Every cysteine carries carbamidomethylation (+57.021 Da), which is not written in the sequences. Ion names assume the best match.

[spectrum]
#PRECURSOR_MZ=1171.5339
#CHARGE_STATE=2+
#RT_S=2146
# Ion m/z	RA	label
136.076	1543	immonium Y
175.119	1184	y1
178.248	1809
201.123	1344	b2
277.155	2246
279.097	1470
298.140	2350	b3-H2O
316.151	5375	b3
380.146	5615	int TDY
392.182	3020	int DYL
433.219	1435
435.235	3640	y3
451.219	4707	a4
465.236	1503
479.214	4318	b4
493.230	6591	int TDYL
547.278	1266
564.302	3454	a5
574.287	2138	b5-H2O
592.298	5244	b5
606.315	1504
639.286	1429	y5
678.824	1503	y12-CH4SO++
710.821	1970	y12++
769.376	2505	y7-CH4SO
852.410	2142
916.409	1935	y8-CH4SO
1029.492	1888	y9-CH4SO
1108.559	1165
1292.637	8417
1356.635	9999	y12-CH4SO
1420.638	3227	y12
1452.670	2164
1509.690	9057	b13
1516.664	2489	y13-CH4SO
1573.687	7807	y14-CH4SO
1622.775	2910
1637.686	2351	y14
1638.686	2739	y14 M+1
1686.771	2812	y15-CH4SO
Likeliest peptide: VTDYLIGCPTEIM(+15.99)GHGM(+15.99)PYR
Reliability: 99%
Modifications: oxidation on M13 and oxidation on M17; Molecular formula: C101H156N26O32S3; Theoretical neutral mass: 2341.0541 Da; Matched intensity: 78%; Bonds covered: 10 of 19; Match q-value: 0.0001; Precursor neutral mass: 2341.053 Da

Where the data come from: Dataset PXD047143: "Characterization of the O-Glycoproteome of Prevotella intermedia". Sample organism: Prevotella intermedia ATCC 25611 = DSM 20706. Conditions of this sample: strain: ATCC 25611. Digest: trypsin. Data were collected on Orbitrap Fusion Lumos.